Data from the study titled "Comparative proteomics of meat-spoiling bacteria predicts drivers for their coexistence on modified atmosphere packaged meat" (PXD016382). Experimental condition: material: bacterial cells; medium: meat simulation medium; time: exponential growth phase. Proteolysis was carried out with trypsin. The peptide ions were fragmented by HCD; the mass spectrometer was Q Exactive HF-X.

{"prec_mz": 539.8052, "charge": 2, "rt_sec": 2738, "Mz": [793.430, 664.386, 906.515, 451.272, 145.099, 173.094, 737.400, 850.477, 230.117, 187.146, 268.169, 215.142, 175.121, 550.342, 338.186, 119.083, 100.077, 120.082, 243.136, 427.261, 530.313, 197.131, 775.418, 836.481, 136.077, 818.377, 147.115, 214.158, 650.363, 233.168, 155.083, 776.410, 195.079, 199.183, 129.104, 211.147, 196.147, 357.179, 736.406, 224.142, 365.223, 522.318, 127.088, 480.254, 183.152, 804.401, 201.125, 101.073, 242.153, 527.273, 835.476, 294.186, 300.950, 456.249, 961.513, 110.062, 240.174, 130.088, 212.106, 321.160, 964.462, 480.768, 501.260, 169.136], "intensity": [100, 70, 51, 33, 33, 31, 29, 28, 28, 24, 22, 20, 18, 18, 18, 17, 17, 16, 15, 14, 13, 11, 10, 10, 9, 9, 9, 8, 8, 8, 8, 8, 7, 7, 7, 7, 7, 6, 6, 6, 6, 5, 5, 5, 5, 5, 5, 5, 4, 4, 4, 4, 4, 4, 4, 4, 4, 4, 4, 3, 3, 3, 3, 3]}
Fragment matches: Y immonium = 136.08, a2 = 145.10, b2-H2O = 155.08, b2 = 173.09, y1 = 175.12, int. TI-CO = 187.15, int. TI-H2O = 197.13, int. TI = 215.14, int. IE = 243.14, b3-H2O = 268.17, y2-NH3 = 321.16, y2 = 338.19, int. IEN = 357.18, y3 = 451.27, int. IENV = 456.25, y4 = 550.34, y5 = 664.39, y6-H2O = 775.42, y6-NH3 = 776.41, y6 = 793.43, y7 = 906.52
Interpretation: ATIENVLYR (prob. 0.99)
Precursor mass error: +13.0 ppm; Share of listed intensity explained: 59%; Bond coverage: 7 of 8; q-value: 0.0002; Order not fixed by the main ion series: A1-T2
Another precursor seems to contribute: TQLSGIDAFK (2+), giving y1 = 147.12, b2 = 230.12, y2 = 294.19, y3 = 365.22, y4 = 480.25, y6 = 650.36, y8 = 850.48